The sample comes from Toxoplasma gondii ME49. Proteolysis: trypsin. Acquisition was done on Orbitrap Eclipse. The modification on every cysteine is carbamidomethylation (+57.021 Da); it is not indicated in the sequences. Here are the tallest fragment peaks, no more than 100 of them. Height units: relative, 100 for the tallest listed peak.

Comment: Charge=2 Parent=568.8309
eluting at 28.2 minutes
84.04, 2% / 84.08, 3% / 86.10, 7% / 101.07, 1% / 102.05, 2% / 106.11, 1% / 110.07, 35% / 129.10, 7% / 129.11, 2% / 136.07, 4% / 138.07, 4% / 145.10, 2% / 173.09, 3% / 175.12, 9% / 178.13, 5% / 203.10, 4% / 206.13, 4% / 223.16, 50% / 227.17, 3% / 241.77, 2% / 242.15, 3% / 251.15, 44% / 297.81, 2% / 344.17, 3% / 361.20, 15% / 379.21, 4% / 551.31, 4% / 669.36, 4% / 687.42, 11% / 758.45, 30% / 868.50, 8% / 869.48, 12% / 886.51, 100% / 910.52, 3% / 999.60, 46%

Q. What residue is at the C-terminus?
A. Arginine, symbol R.

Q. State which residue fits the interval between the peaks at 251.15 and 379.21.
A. The two peaks differ by 128.06; this matches glutamine (Q), residue mass 128.06.

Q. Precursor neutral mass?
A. Applying (m/z − 1.00728) × 2 yields 1135.647 Da.

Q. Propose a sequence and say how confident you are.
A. HLQAGLQTLR (prob. 99%)

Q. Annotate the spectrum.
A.
84.04  imm Q-NH3
86.10  imm L/I
101.07  imm Q
110.07  imm H
129.11  imm R
175.12  y1
223.16  a2
242.15  LQ internal
251.15  b2
361.20  b3-H2O
379.21  b3
687.42  y6
758.45  y7
868.50  y8-H2O
869.48  y8-NH3
886.51  y8
999.60  y9